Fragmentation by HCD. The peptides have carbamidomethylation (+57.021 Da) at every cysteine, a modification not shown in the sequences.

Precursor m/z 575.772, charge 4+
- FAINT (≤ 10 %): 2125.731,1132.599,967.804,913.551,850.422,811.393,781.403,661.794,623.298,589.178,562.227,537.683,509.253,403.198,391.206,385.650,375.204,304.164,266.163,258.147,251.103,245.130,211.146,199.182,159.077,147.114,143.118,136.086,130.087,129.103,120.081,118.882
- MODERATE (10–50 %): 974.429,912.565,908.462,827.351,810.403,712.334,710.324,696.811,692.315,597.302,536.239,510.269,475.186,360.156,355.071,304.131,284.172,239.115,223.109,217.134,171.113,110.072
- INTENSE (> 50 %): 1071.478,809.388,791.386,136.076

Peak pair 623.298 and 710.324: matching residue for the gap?
They sit 87.026 apart, and that matches serine (S) (residue mass 87.032).

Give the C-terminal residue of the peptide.
K = lysine.

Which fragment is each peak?
y1 +K = 147.114 | y2 +H = 284.172 | y4 +PE = 510.269 | y5 +S = 597.302 | y6 +D = 712.334 | y7 +D = 827.351 | y8 +F = 974.429 | y9 +P = 1071.478 | y9++ = 536.239 | y12++ +ASY = 696.811 | b5 = 509.253 | b7 +GG = 623.298 | b8 +S = 710.324 | b9 +V = 809.388 | b10 +V = 908.462 | y1-H2O = 129.103 | y1-NH3 = 130.087 | y2-H2O = 266.163 | b8-H2O = 692.315 | b9-H2O = 791.386 | a9 = 781.403 | int VA-CO = 143.118 | int AS = 159.077 | int VA = 171.113 | int PF-CO = 217.134 | int SY-CO = 223.109 | int PF = 245.130 | int SY = 251.103 | int VAS = 258.147 | int PFD = 360.156 | int PFDD = 475.186 | Imm-H = 110.072 | Imm-F = 120.081 | Imm-Y = 136.076

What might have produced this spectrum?
* SGNLHGGSVVASYPFDDSPEHK (prob. 99%)

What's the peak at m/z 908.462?
The signal at m/z 908.462 corresponds to b10, namely the first 10 residues (SGNLHGGSVV), charge 1+.

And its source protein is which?
Carboxypeptidase D (CPD, O75976), residues 253 to 274.